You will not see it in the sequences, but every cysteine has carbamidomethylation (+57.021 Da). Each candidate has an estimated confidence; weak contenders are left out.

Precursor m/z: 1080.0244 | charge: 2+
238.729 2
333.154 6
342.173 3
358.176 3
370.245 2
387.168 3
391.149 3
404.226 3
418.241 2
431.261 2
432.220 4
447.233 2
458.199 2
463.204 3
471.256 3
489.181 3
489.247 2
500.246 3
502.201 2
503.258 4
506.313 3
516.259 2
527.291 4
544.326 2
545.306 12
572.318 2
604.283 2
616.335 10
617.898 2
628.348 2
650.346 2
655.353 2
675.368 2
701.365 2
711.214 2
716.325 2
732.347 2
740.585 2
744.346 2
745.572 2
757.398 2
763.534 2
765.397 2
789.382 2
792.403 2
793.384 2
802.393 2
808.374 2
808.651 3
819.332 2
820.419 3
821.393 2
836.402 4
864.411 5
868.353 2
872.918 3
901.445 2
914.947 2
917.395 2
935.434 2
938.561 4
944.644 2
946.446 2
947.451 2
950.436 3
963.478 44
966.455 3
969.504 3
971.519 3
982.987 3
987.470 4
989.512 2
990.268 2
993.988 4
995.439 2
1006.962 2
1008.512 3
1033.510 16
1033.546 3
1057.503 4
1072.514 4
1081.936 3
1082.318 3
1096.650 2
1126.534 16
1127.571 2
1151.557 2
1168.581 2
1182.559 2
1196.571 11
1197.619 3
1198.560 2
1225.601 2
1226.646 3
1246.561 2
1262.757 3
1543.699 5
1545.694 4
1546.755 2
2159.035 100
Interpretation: GQFVLAGM(+15.99)NVYPSEFENIK - confident
PTMs: oxidation on M8; Formula: C98H147N23O30S; Calculated monoisotopic mass: 2158.0405 Da; Error: -2.9 ppm; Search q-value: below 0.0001; Protein match: Protein disulfide-isomerase A5 (PDIA5, Q2KIL5); Organism: Bos taurus; Neutral mass: 2158.034 Da; Residues the ladder does not order: G1-Q2, G7-N9, P12-E14, F15-K19
Peak identities:
ion	m/z
b3	333.154
a4	404.226
int(FVLA)	431.261
b4	432.220
b5-H2O	527.291
b5	545.306
b6	616.335
y5	650.346
b7-H2O	655.353
b8-H2O	802.393
y15 2+	864.411
y8-NH3	946.446
y8-NH3 13C	947.451
y8	963.478
b10-CH4SO	969.504
y17 2+	987.470
b10	1033.510
y9	1126.534
a11	1168.581
b11	1196.571
y10	1225.601
y13	1543.699
parent	2159.035

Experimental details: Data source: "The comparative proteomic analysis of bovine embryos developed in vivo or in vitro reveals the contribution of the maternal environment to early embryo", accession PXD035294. Species of origin: Bos taurus. Peptides were produced with trypsin as the protease. Instrument used: timsTOF.